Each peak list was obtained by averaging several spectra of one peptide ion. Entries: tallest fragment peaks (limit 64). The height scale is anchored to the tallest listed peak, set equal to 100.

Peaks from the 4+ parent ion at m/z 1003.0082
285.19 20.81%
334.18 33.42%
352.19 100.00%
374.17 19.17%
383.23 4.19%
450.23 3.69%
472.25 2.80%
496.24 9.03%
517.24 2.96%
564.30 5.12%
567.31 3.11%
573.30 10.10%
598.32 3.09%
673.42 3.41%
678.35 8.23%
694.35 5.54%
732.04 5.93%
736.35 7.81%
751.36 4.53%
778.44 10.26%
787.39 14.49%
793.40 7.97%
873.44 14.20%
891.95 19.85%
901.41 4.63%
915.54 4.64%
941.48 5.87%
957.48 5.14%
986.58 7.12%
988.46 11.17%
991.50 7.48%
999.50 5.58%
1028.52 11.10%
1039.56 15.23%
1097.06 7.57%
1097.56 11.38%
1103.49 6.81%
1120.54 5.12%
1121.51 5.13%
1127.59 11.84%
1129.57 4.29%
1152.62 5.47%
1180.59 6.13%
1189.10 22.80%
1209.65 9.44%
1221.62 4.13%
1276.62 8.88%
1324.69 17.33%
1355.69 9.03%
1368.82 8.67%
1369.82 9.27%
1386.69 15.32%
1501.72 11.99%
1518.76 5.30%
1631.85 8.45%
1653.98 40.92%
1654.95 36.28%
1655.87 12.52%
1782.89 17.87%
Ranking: {"N(+0.98)KGVQAMLDAVIDYLPSPVDVPAIN(+0.98)GILDDGKDTPAER": "probable, 90%"}
PTMs: deamidation on N1 and deamidation on N25
Matched intensity: 30%
Cleavages seen: 12 of 37
Organism: Escherichia coli
Order taken from the database: N1-L15, P16-S17, V19-D20, P22-I24, G26-L28, G31-D33, P35-R38
Peak identities:
285.19 20.81% [internal KGV]
334.18 33.42% [unassigned]
352.19 100.00% [unassigned]
374.17 19.17% [unassigned]
383.23 4.19% [unassigned]
450.23 3.69% [unassigned]
472.25 2.80% [y4]
496.24 9.03% [internal PSPVD]
517.24 2.96% [unassigned]
564.30 5.12% [unassigned]
567.31 3.11% [internal PAIN(+0.98)GI]
573.30 10.10% [y5]
598.32 3.09% [unassigned]
673.42 3.41% [unassigned]
678.35 8.23% [unassigned]
694.35 5.54% [unassigned]
732.04 5.93% [unassigned]
736.35 7.81% [unassigned]
751.36 4.53% [y14²⁺]
778.44 10.26% [unassigned]
787.39 14.49% [unassigned]
793.40 7.97% [unassigned]
873.44 14.20% [y8]
891.95 19.85% [y17²⁺]
901.41 4.63% [unassigned]
915.54 4.64% [unassigned]
941.48 5.87% [y18²⁺]
957.48 5.14% [b18²⁺]
986.58 7.12% [unassigned]
988.46 11.17% [y9]
991.50 7.48% [unassigned]
999.50 5.58% [unassigned]
1028.52 11.10% [unassigned]
1039.56 15.23% [unassigned]
1097.06 7.57% [y21²⁺]
1097.56 11.38% [y21²⁺+i]
1103.49 6.81% [y10]
1120.54 5.12% [unassigned]
1121.51 5.13% [unassigned]
1127.59 11.84% [unassigned]
1129.57 4.29% [unassigned]
1152.62 5.47% [unassigned]
1180.59 6.13% [y23-NH3²⁺]
1189.10 22.80% [y23²⁺]
1209.65 9.44% [unassigned]
1221.62 4.13% [unassigned]
1276.62 8.88% [unassigned]
1324.69 17.33% [unassigned]
1355.69 9.03% [unassigned]
1368.82 8.67% [unassigned]
1369.82 9.27% [unassigned]
1386.69 15.32% [y13]
1501.72 11.99% [y14]
1518.76 5.30% [unassigned]
1631.85 8.45% [unassigned]
1653.98 40.92% [unassigned]
1654.95 36.28% [unassigned]
1655.87 12.52% [unassigned]
1782.89 17.87% [y17]

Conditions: The sample derives from Escherichia coli. For these spectra the fragmentation method was HCD.